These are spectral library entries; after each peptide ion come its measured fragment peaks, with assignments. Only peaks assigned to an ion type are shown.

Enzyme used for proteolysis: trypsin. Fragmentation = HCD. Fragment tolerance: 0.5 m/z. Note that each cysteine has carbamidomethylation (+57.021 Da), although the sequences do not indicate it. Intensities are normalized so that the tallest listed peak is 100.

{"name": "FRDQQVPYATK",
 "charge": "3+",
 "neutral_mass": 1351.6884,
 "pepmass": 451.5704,
 "peak_list": [[120.07, 100, "imm. F"], [136.05, 31, "imm. Y"], [147.06, 33, "y1"], [230.10, 20, "y2-H2O"], [248.17, 31, "y2"], [274.11, 40, "b4++"], [290.14, 13, "y5++"], [301.18, 18, "y3-H2O"], [319.18, 47, "y3"], [338.18, 15, "b5++"], [391.14, 65, "a3"], [419.18, 39, "b3"], [482.25, 30, "y4"], [547.24, 48, "b4"], [548.29, 17, "b4 isotope"], [579.24, 68, "y5"], [580.33, 23, "y5 isotope"], [675.27, 96, "b5"], [676.25, 20, "b5 isotope"]]}
Confidence in the match: 0.99

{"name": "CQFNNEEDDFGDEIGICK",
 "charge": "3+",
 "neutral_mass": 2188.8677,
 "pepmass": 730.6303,
 "peak_list": [[289.10, 80, "b2"], [307.06, 100, "y2"], [420.29, 59, "y3"], [436.12, 75, "b3"], [477.28, 97, "y4"], [478.15, 29, "y4 isotope"], [550.17, 30, "b4"], [590.17, 51, "y5"], [724.65, 53, "prec-H2O+++"], [834.40, 37, "y7"], [891.41, 60, "y8"], [1268.46, 34, "y11"]]}
Confidence in the match: 0.99

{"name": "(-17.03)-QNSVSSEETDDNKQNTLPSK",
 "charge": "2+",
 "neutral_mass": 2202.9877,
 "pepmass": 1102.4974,
 "peak_list": [[147.10, 10, "y1"], [216.16, 14, "y2-H2O"], [234.04, 21, "y2"], [285.02, 4, "a3"], [296.01, 4, "b3-NH3"], [313.05, 18, "b3"], [331.15, 100, "y3"], [384.15, 12, "a4"], [394.05, 11, "b4-H2O"], [412.07, 14, "b4"], [444.24, 14, "y4"], [481.19, 10, "b5-H2O"], [499.15, 24, "b5"], [500.14, 10, "b5 isotope"], [568.27, 5, "b6-H2O"], [586.19, 5, "b6"], [659.28, 9, "y6"], [770.43, 5, "y7-NH3"], [787.41, 4, "y7"], [896.90, 3, "y16++"], [915.54, 6, "y8"], [1012.52, 8, "y9-NH3"], [1029.52, 8, "y9"], [1144.59, 9, "y10"], [1145.50, 6, "y10 isotope"], [1259.57, 7, "y11"], [1360.63, 14, "y12"], [1361.55, 6, "y12 isotope"], [1471.58, 3, "y13-H2O"], [1489.78, 4, "y13"], [1618.62, 4, "y14"], [1659.68, 4, "b15"], [1742.62, 5, "b16-H2O"], [1792.74, 6, "y16"], [1793.81, 8, "y16 isotope"]]}
Confidence in the match: 0.99

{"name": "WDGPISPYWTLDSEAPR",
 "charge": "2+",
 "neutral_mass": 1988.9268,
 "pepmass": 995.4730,
 "peak_list": [[272.06, 11, "y2"], [326.22, 8, "y3-NH3"], [331.20, 12, "a3"], [343.04, 8, "y3"], [454.13, 7, "y4-H2O"], [472.20, 18, "y4"], [559.21, 31, "y5"], [674.26, 12, "y6"], [787.41, 18, "y7"], [888.49, 29, "y8"], [1074.54, 28, "y9"], [1075.45, 7, "y9 isotope"], [1237.67, 11, "y10"], [1334.55, 100, "y11"], [1335.57, 42, "y11 isotope"], [1421.70, 46, "y12"], [1422.72, 20, "y12 isotope"]]}
Confidence in the match: 0.99